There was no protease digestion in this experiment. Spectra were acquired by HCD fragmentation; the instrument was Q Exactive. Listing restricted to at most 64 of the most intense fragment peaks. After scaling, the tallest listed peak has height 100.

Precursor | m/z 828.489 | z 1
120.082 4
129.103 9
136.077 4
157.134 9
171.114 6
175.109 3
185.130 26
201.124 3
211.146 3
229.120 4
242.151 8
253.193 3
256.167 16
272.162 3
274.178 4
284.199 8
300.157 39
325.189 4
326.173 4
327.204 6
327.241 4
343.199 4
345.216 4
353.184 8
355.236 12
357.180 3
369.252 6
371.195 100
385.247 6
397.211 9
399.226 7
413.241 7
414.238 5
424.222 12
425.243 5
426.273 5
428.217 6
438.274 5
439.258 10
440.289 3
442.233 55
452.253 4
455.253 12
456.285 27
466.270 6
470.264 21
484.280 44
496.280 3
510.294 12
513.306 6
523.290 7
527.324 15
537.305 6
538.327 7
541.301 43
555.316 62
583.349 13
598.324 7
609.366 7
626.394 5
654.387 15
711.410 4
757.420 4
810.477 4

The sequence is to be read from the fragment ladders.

Taking the precursor at m/z 828.489 with its charge of 1+, we get a neutral mass of 827.482 Da.

y ladder (C-terminus first), start = water + proton (19.018):
y ion 175.109: +156.091 = possibly R, or G + V
y ion 274.178: +99.069 = V
y ion 345.216: +71.038 = A
Beyond the last y ion, up to the whole peptide (MH+): 483.27 = a gap, left open

b series | from N-terminus | start H+ (1.007):
b2 185.130: +184.123 = possibly A + L/I
b3 256.167: +71.037 = A
b4 371.195: +115.028 = D
b5 484.280: +113.085 = L/I
b6 555.316: +71.036 = A
b7 654.387: +99.071 = V
b8 711.410: +57.023 = G
End of the b ladder to MH+ - H2O: 99.07 = V

Putting the steps together: [184.123]ADLAVGV. This is not a full sequence. L = Leu or Ile.

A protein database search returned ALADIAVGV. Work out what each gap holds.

AL accounts for the 184.123 gap (calc. 184.121).
Its calculated mass is 827.475 Da, and the precursor gives 827.482.

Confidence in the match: 0.99
Assigned peaks: a2+ (157.134), int AV (171.114), y2+ (175.109), b2+ (185.130), int DI-CO (201.124), int DI (229.120), b3+ (256.167), y3+ (274.178), int IAV (284.199), int LAD (300.157), y4-H2O+ (327.204), a4+ (343.199), y4+ (345.216), b4-H2O+ (353.184), b4+ (371.195), int DIAV (399.226), int LADI (413.241), a5+ (456.285), b5-H2O+ (466.270), b5+ (484.280), a6+ (527.324), b6-H2O+ (537.305), b6+ (555.316), a7+ (626.394), b7+ (654.387), b8+ (711.410), p-H2O+ (810.477)